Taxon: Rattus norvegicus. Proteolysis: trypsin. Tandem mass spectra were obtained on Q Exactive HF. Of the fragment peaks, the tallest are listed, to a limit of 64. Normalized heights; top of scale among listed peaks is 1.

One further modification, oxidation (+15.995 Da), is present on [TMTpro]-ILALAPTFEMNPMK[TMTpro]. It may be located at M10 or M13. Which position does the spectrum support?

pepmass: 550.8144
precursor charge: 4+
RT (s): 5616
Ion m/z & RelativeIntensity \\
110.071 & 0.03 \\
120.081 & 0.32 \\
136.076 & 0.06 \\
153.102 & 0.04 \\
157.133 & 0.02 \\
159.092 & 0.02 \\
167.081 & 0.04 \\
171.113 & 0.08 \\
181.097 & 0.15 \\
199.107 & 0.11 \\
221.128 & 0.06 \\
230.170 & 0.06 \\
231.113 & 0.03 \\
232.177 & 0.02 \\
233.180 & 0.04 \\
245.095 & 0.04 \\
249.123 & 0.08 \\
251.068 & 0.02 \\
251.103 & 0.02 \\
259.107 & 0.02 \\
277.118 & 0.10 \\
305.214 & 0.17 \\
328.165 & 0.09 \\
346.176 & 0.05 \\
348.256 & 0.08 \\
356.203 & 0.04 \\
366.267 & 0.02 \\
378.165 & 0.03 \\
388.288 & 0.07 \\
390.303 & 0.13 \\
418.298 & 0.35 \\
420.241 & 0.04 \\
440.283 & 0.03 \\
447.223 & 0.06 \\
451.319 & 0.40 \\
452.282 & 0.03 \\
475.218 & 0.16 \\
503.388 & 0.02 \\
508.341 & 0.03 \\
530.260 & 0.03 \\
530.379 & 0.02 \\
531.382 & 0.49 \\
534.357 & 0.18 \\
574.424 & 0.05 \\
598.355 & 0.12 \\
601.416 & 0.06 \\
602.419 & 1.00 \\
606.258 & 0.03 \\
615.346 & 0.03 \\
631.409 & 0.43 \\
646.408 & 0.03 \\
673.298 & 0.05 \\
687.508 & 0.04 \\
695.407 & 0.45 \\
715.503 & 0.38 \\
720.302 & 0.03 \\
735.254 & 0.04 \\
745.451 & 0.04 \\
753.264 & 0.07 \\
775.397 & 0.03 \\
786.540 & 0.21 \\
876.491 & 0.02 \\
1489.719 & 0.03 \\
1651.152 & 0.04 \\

y2 at 598.355 and y3 at 695.407 can be matched with the modification on M13, but not with it on M10. The location is M13: [TMTpro]-ILALAPTFEMNPM[Oxidation]K[TMTpro].

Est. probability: 99%
Fragment matches: 120.081 [F immonium], 171.113 [internal-PT-CO], 181.097 [internal-PT-H2O], 199.107 [internal-PT], 221.128 [internal-TF-CO], 231.113 [internal-TF-H2O], 245.095 [internal-PM[Oxidation]], 249.123 [internal-TF], 259.107 [internal-FE-H2O], 277.118 [internal-FE], 305.214 [intact tag], 328.165 [internal-PTF-H2O], 346.176 [internal-PTF], 378.165 [internal-TFE], 390.303 [a1], 418.298 [b1], 451.319 [y1], 475.218 [internal-PTFE], 503.388 [a2], 531.382 [b2], 534.357 [y2-CH4SO], 574.424 [a3], 598.355 [y2], 602.419 [b3], 606.258 [internal-PTFEM], 631.409 [y3-CH4SO], 687.508 [a4], 695.407 [y3], 715.503 [b4], 720.302 [internal-PTFEMN], 745.451 [y4-CH4SO], 786.540 [b5], 876.491 [y5-CH4SO]